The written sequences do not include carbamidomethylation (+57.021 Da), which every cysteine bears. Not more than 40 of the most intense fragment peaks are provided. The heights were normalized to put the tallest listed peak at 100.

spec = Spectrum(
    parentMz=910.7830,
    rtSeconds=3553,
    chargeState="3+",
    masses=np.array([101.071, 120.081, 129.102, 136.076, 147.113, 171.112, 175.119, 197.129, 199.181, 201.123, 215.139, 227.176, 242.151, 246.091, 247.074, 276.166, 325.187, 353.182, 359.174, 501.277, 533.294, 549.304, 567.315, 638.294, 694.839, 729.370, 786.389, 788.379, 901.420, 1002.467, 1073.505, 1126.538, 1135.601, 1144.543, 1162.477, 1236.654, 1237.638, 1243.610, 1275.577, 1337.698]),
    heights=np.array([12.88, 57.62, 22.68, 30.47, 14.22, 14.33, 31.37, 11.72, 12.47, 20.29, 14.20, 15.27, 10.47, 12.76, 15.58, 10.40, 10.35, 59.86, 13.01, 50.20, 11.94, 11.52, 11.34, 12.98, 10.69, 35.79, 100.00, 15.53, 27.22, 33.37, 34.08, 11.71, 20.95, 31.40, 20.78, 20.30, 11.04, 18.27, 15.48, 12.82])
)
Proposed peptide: NMITGAAQ[+0.9840]MDGAILVVAATDGPMPQTR - leaning
Explained peaks: y7 (786.39), y4 (501.28), y6 (729.37), y10 (1073.51), y9 (1002.47), y11 (1144.54), y1 (175.12), y8 (901.42), b12 (1162.48), y12 (1243.61), internal-MD (247.07), b13 (1275.58), internal-IL (227.18), internal-VA (171.11), internal-IT (215.14), b3 (359.17), immonium Q (101.07), b2 (246.09), internal-IL-CO (199.18), internal-IT-H2O (197.13), y11-H2O (1126.54), internal-GAI (242.15), y2 (276.17)

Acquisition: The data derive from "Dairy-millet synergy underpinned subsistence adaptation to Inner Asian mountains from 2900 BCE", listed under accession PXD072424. Sample details: organism: Homo sapiens; material: dental calculus; extract: EDTA demineralization, FASP tryptic digest. Cleavage enzyme: trypsin. Data acquired on Q Exactive HF.